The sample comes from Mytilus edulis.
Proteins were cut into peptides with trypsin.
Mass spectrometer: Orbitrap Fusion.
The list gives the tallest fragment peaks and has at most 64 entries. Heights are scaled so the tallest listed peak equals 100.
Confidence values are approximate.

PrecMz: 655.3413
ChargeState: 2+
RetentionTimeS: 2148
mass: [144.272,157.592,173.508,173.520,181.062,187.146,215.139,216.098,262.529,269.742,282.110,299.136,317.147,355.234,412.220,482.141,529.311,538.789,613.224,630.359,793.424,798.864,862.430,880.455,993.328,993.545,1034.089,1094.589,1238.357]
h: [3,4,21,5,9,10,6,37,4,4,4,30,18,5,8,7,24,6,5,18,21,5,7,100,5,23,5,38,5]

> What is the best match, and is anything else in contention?
SQTISYTPAVSR (prob. 99%)

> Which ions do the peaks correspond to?
529.31 y5+; 630.36 y6+; 793.42 y7+; 880.46 y8+; 993.55 y9+; 1094.59 y10+; 216.10 b2+; 317.15 b3+; 538.79 y10-H2O++; 299.14 b3-H2O+; 412.22 b4-H2O+; 187.15 internal TI-CO; 215.14 internal TI

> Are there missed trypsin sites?
There are none.

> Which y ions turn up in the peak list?
y5, y6, y7, y8, y9 and y10.

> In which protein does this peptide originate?
Uncharacterized protein (MEDL_40588, A0A8S3T0Z7), residues 119 to 130.